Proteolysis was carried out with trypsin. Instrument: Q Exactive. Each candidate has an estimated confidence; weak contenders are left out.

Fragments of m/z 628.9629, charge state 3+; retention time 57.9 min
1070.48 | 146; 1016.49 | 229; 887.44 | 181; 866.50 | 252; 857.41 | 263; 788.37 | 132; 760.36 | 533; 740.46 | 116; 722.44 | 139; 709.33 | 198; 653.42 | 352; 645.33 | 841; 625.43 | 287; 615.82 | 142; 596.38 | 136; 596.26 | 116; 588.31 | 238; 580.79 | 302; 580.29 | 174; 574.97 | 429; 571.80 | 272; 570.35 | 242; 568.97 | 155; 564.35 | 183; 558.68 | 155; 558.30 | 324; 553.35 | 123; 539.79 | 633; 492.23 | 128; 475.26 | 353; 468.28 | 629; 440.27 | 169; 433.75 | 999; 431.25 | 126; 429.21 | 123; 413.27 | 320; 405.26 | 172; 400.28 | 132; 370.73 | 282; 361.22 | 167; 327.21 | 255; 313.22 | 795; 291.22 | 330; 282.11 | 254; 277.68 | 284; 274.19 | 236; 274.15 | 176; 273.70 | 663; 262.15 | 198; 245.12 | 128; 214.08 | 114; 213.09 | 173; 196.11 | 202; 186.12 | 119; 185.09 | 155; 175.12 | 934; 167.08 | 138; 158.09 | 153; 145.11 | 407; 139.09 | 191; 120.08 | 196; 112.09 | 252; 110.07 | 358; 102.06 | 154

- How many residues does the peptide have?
  Residue count: 16.

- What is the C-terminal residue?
  Arginine (R)

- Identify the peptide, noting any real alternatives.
  [iTRAQ4plex]-VRGPVSGS[Phospho]PDSM[Oxidation]NVSR [0.99]

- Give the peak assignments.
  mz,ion
112.09,immonium R-NH3
145.11,cleaved tag
158.09,y1-NH3
175.12,y1
245.12,y2-NH3
262.15,y2
277.68,b4 2+
327.21,b5 2+
361.22,y3
370.73,b6 2+
400.28,b2
433.75,b8-H3PO4 2+
440.27,b3-NH3
475.26,y4
539.79,b10-H3PO4 2+
558.30,y5-CH4SO
625.43,a5
645.33,y6-CH4SO
653.42,b5
709.33,y6
722.44,b6-H2O
740.46,b6
760.36,y7-CH4SO
857.41,y8-CH4SO
866.50,b8-H3PO4

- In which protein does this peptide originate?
  Inhibitor of nuclear factor kappa-B kinase subunit beta (Ikbkb, O88351), residues 665 to 680.

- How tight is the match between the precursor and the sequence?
  Taking 628.9634 as the calculated m/z, the error equals -0.7 ppm.

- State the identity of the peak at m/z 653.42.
  Peak m/z 653.42 -> b5: the first 5 residues (VRGPV), charge 1+.